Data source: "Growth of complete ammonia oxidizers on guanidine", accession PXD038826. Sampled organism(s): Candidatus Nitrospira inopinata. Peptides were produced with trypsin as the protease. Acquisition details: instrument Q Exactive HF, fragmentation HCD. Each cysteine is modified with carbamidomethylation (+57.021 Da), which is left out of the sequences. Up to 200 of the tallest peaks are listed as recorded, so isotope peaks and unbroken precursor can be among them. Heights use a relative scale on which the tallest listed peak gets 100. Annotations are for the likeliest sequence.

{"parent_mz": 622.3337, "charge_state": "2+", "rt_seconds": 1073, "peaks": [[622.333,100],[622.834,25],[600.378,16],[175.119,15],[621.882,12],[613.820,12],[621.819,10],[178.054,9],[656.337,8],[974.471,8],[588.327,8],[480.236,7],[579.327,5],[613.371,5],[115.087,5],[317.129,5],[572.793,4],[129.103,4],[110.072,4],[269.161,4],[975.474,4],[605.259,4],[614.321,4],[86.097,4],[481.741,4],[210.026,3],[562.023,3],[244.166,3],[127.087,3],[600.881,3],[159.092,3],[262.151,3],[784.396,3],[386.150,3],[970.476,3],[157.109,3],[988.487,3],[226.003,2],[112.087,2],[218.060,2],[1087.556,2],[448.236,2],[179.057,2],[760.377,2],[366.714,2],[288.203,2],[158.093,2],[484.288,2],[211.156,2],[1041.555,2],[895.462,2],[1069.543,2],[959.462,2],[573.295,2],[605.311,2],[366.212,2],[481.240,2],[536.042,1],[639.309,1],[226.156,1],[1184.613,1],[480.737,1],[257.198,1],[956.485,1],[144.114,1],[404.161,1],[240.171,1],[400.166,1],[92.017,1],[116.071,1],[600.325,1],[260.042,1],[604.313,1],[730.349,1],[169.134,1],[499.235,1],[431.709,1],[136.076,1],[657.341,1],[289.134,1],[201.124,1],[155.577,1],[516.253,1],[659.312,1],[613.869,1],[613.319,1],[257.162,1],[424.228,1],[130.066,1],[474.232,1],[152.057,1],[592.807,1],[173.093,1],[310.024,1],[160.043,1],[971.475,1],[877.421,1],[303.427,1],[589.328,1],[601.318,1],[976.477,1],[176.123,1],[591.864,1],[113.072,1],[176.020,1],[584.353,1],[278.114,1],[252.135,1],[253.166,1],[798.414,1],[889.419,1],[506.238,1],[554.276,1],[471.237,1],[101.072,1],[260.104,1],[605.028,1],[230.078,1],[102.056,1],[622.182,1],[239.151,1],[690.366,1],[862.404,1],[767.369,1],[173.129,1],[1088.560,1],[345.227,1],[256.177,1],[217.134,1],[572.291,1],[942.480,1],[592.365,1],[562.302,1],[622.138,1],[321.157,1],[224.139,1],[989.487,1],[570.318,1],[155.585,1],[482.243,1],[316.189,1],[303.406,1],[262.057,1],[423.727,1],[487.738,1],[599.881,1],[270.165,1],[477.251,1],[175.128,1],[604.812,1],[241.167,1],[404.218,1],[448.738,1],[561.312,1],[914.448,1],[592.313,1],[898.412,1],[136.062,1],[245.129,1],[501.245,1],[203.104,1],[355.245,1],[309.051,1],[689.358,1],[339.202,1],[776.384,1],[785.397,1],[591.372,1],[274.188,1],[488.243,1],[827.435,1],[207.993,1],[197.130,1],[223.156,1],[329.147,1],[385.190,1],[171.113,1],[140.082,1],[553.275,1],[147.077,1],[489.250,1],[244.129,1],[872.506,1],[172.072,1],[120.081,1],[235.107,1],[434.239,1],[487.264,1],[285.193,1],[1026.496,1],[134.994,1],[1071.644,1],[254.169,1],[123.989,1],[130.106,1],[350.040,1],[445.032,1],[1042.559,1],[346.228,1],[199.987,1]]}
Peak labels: immonium Q (101.072), immonium E (102.056), immonium R-17 (112.087), y1-18 (157.109), y1-17 (158.093), immonium W (159.092), y1 (175.119), y1 iso1 (176.123), b2-17 (239.151), b2 (256.177), y2-17 (257.162), b5-18(2+) (262.151), y2 (274.188), b3 (355.245), b4 (484.288), y4-18 (570.318), y4 (588.327), y4 iso1 (589.328), prec-17(2+) (613.820), prec-17(2+) iso1 (614.321), prec(2+) (622.333), prec(2+) iso1 (622.834), b6-17 (639.309), b6 (656.337), b6 iso1 (657.341), y6 (760.377), b7-17 (767.369), b7 (784.396), b7 iso1 (785.397), y7 (889.419), a8 (942.480), b8 (970.476), b8 iso1 (971.475), y8 (988.487), y8 iso1 (989.487), a9 (1041.555), a9 iso1 (1042.559), b9 (1069.543), y9 (1087.556), y9 iso1 (1088.560)
Best hit: RVVEGDQWVR, 99%
Modifications: none; Molecular formula: C54H86N18O16; Bond coverage: 8 of 9; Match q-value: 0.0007; Taxon: Candidatus Nitrospira; Observed mass: 1242.653 Da; Order taken from the database: G5-D6